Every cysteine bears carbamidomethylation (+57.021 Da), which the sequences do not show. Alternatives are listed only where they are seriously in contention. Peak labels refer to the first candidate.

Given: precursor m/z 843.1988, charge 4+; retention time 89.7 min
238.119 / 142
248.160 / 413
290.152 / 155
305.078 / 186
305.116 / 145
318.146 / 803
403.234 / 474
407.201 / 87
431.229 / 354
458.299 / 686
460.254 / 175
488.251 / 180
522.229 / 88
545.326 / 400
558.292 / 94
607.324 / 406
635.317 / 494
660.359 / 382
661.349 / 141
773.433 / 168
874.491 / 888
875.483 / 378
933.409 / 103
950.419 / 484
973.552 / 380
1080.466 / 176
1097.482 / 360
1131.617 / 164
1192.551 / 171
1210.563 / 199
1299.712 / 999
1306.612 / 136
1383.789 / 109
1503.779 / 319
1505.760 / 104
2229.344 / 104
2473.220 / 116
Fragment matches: 248.160 -> y2, 318.146 -> PGY internal, 431.229 -> LPGY internal, 458.299 -> y4, 488.251 -> PGYIG internal, 545.326 -> y5, 558.292 -> b6, 635.317 -> PGYIGF internal, 660.359 -> y6, 773.433 -> y7, 874.491 -> y8, 933.409 -> b9-NH3, 950.419 -> b9, 973.552 -> y9, 1080.466 -> b10-NH3, 1097.482 -> b10, 1131.617 -> y11, 1192.551 -> b11-H2O, 1210.563 -> b11, 1299.712 -> y13, 1306.612 -> b12-NH3, 1503.779 -> y15
Ranking:
1. TQGGLTYNDFLLLPGYIGFPASAVTLDSPITK (confidence 90%)
Mods: none
Calculated monoisotopic mass: 3368.7544 Da
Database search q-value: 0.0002
Source protein: Inosine-5'-monophosphate dehydrogenase (SMACR_02848, A0A8S8ZTT4)
Protein positions: 38-69
Protein's organism: Sordaria macrospora
Residues whose order the peaks leave open: T1-T6, Y7-D9, L12-I17, G18-F19, P20-A21, S22-A23, P29-I30, T31-K32

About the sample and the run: Source species: Sordaria macrospora. Sample conditions: genotype: wild type; medium: SWG medium. Digestion enzyme: trypsin. Precursors were fragmented using HCD; instrument: Q Exactive HF.